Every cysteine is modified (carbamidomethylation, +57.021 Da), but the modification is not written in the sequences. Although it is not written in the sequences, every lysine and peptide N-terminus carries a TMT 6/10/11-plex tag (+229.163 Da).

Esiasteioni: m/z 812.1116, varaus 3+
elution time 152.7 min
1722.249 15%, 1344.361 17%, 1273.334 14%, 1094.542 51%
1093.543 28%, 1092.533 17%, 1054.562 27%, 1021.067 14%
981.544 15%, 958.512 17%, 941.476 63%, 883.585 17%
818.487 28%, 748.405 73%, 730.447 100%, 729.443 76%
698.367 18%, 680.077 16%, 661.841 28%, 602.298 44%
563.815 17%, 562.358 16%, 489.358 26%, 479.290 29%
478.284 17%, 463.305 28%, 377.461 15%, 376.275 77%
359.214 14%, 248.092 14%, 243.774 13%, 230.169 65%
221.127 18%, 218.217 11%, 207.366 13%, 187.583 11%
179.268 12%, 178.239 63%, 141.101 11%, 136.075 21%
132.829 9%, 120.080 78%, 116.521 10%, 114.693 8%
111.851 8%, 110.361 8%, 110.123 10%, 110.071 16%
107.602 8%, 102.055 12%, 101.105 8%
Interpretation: EQDPLELANTLYNNTIK (99%)
Chemical formula: C102[13C]8H178N24[15N]2O35; Error: -1.1 ppm; Matched intensity: 29%; Bond coverage: 8 of 16; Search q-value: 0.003; Order not fixed by the main ion series: Q2-D3, P4-E6, A8-L11, N13-T15
Peak annotations:
1722.249 15% [none], 1344.361 17% [none], 1273.334 14% [none], 1094.542 51% [none]
1093.543 28% [none], 1092.533 17% [none], 1054.562 27% [b(7)], 1021.067 14% [none]
981.544 15% [y(6)], 958.512 17% [none], 941.476 63% [b(6)], 883.585 17% [none]
818.487 28% [y(5)], 748.405 73% [none], 730.447 100% [none], 729.443 76% [none]
698.367 18% [none], 680.077 16% [none], 661.841 28% [none], 602.298 44% [b(3)]
563.815 17% [none], 562.358 16% [none], 489.358 26% [y(2)], 479.290 29% [none]
478.284 17% [none], 463.305 28% [none], 377.461 15% [none], 376.275 77% [y(1)]
359.214 14% [b(1)], 248.092 14% [none], 243.774 13% [none], 230.169 65% [whole tag]
221.127 18% [none], 218.217 11% [none], 207.366 13% [none], 187.583 11% [none]
179.268 12% [none], 178.239 63% [none], 141.101 11% [none], 136.075 21% [immonium Y]
132.829 9% [none], 120.080 78% [none], 116.521 10% [none], 114.693 8% [none]
111.851 8% [none], 110.361 8% [none], 110.123 10% [none], 110.071 16% [none]
107.602 8% [none], 102.055 12% [immonium E], 101.105 8% [none]

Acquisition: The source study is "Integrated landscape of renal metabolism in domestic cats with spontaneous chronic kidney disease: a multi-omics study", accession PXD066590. Sample origin: Felis catus. Sample details: material: kidney cortex. Protein digestion was performed with trypsin. The measurements were made on Orbitrap Fusion Lumos.